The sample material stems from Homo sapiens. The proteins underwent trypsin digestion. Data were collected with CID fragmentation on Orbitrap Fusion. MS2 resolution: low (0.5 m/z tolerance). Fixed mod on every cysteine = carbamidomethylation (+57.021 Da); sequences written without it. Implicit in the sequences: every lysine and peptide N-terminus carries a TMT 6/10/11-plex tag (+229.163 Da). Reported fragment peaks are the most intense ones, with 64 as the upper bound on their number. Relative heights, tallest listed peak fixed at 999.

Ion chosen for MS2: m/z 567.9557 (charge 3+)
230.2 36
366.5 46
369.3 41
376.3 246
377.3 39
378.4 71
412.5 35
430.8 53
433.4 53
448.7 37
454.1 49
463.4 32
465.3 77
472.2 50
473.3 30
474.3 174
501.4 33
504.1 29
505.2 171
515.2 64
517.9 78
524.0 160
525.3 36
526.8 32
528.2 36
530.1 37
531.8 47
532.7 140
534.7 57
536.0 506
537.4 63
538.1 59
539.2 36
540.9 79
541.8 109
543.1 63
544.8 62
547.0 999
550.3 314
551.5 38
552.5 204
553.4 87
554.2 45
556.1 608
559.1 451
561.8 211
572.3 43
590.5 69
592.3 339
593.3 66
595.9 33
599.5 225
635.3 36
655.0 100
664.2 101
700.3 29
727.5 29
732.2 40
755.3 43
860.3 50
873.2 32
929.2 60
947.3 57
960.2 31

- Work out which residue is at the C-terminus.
  Residue: lysine (K).

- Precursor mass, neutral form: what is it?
  (m/z − 1.00728) × 3 = 1700.845 Da.

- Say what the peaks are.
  {"y1": 376.3, "y1 isotope": 377.3, "b6 2+": 474.3, "y2": 505.2, "b7-H2O 2+": 547.0, "b7 2+": 556.1, "b3": 572.3, "y3": 592.3, "y3 isotope": 593.3, "b8 2+": 599.5, "b9-H2O 2+": 655.0, "b4": 732.2, "y4": 755.3, "b5": 860.3, "b6": 947.3}

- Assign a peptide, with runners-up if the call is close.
  QDVCQSYSEK
Probability correct: 99%

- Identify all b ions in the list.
  b3, b4, b5, b6, b7 and b8.

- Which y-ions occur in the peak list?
  y1, y2, y3 and y4.

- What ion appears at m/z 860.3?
  It is b5 at m/z 860.3: the first 5 residues (QDVCQ), charge 1+.